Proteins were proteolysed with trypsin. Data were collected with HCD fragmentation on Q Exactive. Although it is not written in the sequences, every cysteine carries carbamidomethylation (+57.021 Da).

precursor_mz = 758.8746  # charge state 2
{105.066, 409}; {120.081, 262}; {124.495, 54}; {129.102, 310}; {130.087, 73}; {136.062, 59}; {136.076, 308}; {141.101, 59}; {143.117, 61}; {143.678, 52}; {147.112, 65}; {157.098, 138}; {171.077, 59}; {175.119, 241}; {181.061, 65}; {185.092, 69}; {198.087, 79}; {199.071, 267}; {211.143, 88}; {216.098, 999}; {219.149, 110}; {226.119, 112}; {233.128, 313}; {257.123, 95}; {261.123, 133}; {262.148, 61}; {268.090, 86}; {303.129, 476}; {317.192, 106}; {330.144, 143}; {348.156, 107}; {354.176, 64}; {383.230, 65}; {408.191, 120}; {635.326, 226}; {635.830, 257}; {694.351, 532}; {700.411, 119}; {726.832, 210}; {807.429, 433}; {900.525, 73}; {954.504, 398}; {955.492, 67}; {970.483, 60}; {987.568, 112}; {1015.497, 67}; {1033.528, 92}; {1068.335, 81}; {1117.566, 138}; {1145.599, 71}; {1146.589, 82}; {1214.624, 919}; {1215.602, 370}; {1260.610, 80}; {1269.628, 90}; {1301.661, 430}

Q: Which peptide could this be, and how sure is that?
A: SQSPYFITFEAAR
How sure: 99%
Next best: none in contention

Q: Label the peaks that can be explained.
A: immonium F (120.081) | immonium Y (136.076) | SP-CO internal (157.098) | y1+ (175.119) | SP internal (185.092) | b2-H2O+ (198.087) | b2-NH3+ (199.071) | b2+ (216.098) | PY-CO internal (233.128) | PY internal (261.123) | b3+ (303.129) | y3+ (317.192) | SPY-H2O internal (330.144) | SPY internal (348.156) | PYF internal (408.191) | y6+ (694.351) | y7+ (807.429) | y8+ (954.504) | y9+ (1117.566) | y10+ (1214.624) | y11+ (1301.661)